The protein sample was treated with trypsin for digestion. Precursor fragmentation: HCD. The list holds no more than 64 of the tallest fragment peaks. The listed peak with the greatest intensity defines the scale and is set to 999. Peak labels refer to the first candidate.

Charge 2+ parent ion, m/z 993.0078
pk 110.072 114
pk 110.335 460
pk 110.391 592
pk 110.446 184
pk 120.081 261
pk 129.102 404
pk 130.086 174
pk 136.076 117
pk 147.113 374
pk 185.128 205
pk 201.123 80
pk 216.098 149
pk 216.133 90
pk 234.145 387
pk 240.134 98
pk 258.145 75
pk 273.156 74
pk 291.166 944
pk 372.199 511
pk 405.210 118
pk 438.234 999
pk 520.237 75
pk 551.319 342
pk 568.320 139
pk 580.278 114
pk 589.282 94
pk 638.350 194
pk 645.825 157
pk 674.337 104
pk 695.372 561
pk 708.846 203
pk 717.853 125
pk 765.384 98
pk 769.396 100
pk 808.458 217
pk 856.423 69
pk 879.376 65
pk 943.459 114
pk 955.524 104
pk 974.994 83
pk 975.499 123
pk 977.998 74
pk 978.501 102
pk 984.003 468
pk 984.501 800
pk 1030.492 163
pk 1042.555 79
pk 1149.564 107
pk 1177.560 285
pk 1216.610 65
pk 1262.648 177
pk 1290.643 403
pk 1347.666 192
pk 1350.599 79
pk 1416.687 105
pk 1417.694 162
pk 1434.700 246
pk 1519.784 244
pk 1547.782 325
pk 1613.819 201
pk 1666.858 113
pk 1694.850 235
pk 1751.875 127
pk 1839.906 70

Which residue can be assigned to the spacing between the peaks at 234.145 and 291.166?
The gap comes to 57.021. The residue that fits is glycine (G), residue mass 57.021.

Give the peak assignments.
147.11 (y1), 234.15 (y2), 291.17 (y3), 438.23 (y4), 551.32 (y5), 638.35 (y6), 695.37 (y7), 808.46 (y8), 955.52 (y9), 1042.56 (y10), 1216.61 (y12), 1417.69 (y14), 1613.82 (y16), 216.10 (b2), 372.20 (b3), 568.32 (b5), 769.40 (b7), 856.42 (b8), 943.46 (b9), 1030.49 (b10), 1177.56 (b11), 589.28 (b11++), 1290.64 (b12), 645.83 (b12++), 1347.67 (b13), 674.34 (b13++), 1434.70 (b14), 717.85 (b14++), 1547.78 (b15), 1694.85 (b16), 1751.88 (b17), 129.10 (y1-H2O), 130.09 (y1-NH3), 216.13 (y2-H2O), 273.16 (y3-H2O), 580.28 (b11-H2O++), 1416.69 (b14-H2O), 708.85 (b14-H2O++), 765.38 (b15-H2O++), 1149.56 (a11), 1262.65 (a12), 1519.78 (a15), 1666.86 (a16), 984.00 (precursor-H2O++), 984.50 (precursor-NH3++), 201.12 (internal SL), 240.13 (internal LGS-H2O), 258.15 (internal LGS), 405.21 (internal SFLG), 120.08 (immonium F)

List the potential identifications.
SQRPVSNSSSFLGSLFGSK [0.99]

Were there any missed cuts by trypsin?
No site was missed.

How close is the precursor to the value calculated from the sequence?
The deviation from the calculated m/z of 993.0080 is -0.2 ppm.

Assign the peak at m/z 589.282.
At m/z 589.282: b11++, corresponding to the first 11 residues (SQRPVSNSSSF), charge 2+.

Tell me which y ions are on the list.
y1, y2, y3, y4, y5, y6, y7, y8, y9, y10, y12, y14 and y16.